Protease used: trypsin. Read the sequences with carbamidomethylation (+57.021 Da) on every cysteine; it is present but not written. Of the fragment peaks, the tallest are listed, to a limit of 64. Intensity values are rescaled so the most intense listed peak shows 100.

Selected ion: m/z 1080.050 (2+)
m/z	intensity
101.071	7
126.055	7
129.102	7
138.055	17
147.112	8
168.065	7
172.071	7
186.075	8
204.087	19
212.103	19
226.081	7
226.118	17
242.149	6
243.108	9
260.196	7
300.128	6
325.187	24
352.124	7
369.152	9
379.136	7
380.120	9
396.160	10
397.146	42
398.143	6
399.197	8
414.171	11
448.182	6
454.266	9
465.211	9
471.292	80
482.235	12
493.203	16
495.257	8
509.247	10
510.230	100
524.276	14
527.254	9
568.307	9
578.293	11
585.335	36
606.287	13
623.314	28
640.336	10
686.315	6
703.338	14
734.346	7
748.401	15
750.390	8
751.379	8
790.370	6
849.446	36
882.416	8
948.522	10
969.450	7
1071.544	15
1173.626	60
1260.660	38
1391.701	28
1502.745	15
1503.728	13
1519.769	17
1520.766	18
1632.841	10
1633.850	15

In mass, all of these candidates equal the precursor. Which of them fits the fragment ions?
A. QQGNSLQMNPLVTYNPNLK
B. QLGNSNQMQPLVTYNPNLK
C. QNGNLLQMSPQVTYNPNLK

Answer C: QNGNLLQMSPQVTYNPNLK.

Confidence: very high
Ion assignments: 101.07 is a1, 129.10 is y1-18, 147.11 is y1, 172.07 is NG internal, 212.10 is NP internal, 226.08 is b2-17, 226.12 is PQ internal, 242.15 is LQ internal, 243.11 is b2, 260.20 is y2, 300.13 is b3, 325.19 is PQV internal, 396.16 is b4-18, 397.15 is b4-17, 399.20 is NGNL internal, 414.17 is b4, 454.27 is y4-17, 471.29 is y4, 509.25 is b5-18, 510.23 is b5-17, 527.25 is b5, 568.31 is y5-17, 585.34 is y5, 623.31 is b6-17, 640.34 is b6, 703.34 is PQVTYN internal, 748.40 is y6, 750.39 is b7-18, 751.38 is b7-17, 849.45 is y7, 882.42 is b8-17, 948.52 is y8, 969.45 is b9-17, 1071.54 is precursor-17^2, 1173.63 is y10, 1260.66 is y11, 1391.70 is y12, 1502.75 is y13-17, 1519.77 is y13, 1520.77 is y13 iso1, 1632.84 is y14, 1633.85 is y14 iso1